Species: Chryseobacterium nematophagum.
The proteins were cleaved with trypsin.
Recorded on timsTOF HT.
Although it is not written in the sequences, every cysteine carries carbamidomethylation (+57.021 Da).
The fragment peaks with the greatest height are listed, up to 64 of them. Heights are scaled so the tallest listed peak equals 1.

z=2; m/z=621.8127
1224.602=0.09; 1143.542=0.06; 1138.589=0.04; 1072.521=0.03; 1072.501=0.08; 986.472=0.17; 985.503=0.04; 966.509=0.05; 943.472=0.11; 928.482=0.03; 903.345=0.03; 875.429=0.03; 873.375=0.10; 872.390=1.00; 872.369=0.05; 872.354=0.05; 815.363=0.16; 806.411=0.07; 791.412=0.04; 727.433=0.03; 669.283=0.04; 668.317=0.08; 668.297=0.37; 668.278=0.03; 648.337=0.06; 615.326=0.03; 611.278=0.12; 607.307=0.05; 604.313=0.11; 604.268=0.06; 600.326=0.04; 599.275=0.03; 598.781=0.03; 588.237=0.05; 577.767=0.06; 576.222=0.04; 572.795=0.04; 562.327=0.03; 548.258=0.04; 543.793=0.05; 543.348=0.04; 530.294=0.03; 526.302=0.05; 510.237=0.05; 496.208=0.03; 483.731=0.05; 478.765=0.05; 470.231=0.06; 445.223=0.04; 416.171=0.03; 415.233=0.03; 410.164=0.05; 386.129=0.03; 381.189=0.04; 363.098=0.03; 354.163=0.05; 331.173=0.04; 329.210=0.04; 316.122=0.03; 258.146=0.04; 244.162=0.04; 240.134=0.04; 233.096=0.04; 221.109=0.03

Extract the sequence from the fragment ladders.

Since the precursor at m/z 621.8127 has charge 2+, its neutral mass is 1241.611 Da.

The y ions, taken from the C-terminus, build up from water plus a proton (19.018):
y? 611.278: +592.260 = residues left unassigned
y? 668.297: +57.019 = G
y? 815.363: +147.066 = F
y? 872.390: +57.027 = G
y? 1072.501: +200.111 = a mass that would fit L/I + S, or T + V
y? 1143.542: +71.041 = A
From the last y ion to the whole peptide (MH+): 99.08 = V

b series, read from the N-terminus, starting from a proton (1.007):
b? 258.146: +257.139 = a mass that would fit E + K, or R + T
b? 806.411: +548.265 = residues left unassigned
From the end of the b ladder to the whole peptide (MH+, less water): 418.20 = residues left unassigned

From b 258.146, y 1072.501 and the neutral mass: 87.02 = S
From b 258.146, y 872.390 and the neutral mass: 113.09 = L/I
From b 806.411, y 611.278 and the neutral mass: 174.06 = tentatively S + S

Result: VASLGFG<174.06><418.20>, incomplete where a mass is shown. Read L as L or I.

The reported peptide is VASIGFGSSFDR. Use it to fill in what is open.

174.06: SS, 174.064 by calculation
418.20: FDR, 418.196 by calculation
The peptide's calculated mass is 1241.604 Da.

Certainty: 99%
Peak assignments: 611.278 = y(5), 668.297 = y(6), 815.363 = y(7), 872.390 = y(8), 1072.501 = y(10), 1143.542 = y(11), 258.146 = b(3), 806.411 = b(9), 240.134 = b(3)-H2O